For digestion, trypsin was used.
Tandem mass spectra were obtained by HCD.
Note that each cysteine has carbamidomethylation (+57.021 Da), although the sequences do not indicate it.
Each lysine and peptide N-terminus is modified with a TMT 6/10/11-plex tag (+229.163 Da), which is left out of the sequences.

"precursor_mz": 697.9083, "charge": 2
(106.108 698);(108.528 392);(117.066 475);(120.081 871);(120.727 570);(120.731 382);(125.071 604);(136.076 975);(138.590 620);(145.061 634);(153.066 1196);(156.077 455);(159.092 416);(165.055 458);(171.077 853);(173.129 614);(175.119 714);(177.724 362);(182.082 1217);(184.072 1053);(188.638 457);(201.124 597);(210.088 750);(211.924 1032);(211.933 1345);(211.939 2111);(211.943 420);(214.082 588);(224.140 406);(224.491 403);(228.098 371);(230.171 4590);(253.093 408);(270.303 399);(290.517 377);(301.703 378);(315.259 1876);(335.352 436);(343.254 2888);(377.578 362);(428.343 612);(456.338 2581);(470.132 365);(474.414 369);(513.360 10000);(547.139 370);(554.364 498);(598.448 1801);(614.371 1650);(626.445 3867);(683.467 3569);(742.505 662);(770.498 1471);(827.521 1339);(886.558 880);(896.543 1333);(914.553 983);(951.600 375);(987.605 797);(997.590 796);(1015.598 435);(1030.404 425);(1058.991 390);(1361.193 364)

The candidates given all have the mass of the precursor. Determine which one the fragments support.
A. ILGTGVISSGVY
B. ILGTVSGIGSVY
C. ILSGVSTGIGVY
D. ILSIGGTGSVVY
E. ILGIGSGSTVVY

The answer is ILGIGSGSTVVY, option E.

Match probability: 99%
What each peak is: int. GS-CO at 117.066 | Y immonium at 136.076 | int. GS at 145.061 | int. TV-CO at 173.129 | y1 at 182.082 | int. TV at 201.124 | whole tag at 230.171 | a1 at 315.259 | b1 at 343.254 | a2 at 428.343 | b2 at 456.338 | b3 at 513.360 | a4 at 598.448 | b4 at 626.445 | b5 at 683.467 | a6 at 742.505 | b6 at 770.498 | b7 at 827.521 | a8 at 886.558 | b8-H2O at 896.543 | b8 at 914.553 | a9 at 987.605 | b9-H2O at 997.590 | b9 at 1015.598